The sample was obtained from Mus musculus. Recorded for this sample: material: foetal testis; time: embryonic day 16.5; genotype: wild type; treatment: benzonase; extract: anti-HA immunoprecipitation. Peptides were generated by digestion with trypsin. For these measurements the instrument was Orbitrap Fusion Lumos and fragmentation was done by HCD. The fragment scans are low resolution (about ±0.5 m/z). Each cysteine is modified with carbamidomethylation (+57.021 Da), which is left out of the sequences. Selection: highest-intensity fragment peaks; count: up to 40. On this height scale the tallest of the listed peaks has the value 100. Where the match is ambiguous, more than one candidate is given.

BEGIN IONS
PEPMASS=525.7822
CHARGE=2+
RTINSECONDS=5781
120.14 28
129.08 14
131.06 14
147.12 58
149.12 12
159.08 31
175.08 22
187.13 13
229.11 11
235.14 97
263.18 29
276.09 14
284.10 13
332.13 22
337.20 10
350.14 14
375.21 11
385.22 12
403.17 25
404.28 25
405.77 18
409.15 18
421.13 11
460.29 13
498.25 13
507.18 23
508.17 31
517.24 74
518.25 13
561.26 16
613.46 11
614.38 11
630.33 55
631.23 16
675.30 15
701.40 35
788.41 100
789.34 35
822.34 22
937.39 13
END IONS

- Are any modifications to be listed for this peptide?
  Modifications to report: none.

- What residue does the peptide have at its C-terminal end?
  Residue: arginine (R).

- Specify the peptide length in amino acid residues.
  Residues: 9.

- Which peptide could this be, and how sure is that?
  #1 DFSALLQTR [0.99]

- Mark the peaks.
  imm. F 120.14
y1 175.08
a2 235.14
b2 263.18
y2 276.09
b3-H2O 332.13
b3 350.14
b4-H2O 403.17
b4 421.13
y4 517.24
y4 M+1 518.25
y5 630.33
y5 M+1 631.23
y6 701.40
y7 788.41
y7 M+1 789.34

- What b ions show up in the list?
  b2, b3 and b4.